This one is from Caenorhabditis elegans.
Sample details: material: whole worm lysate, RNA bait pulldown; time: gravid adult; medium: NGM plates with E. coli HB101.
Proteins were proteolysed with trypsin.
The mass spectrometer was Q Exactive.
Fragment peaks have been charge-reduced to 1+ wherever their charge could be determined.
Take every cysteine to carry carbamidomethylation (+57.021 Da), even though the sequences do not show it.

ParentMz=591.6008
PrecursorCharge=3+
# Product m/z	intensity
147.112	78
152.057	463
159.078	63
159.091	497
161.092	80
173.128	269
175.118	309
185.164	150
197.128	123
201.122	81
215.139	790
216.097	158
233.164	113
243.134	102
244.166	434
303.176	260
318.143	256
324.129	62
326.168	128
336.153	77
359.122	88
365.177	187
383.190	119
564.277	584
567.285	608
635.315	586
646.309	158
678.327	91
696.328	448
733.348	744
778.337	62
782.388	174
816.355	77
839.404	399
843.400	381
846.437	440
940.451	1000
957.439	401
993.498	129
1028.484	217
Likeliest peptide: LSQDDWANFEGEHPK
Assignment confidence: very strong, 99%
PTMs: none
Calculated monoisotopic mass: 1771.7802 Da
Mass error: +0.2 ppm
Share of listed intensity explained: 32%
Bond coverage: 8 of 14
From protein: Mediator of RNA polymerase II transcription subunit 13 (let-19, Q93442)
Precursor neutral mass: 1771.781 Da
Assigned peaks: {"y1": 147.112, "immonium W": 159.091, "a2": 173.128, "b2": 201.122, "y2": 244.166, "internal-GEH": 324.129, "y5": 567.285, "y6-H2O": 678.327, "y6": 696.328, "b7": 816.355, "y7": 843.400, "y8": 957.439, "y9": 1028.484}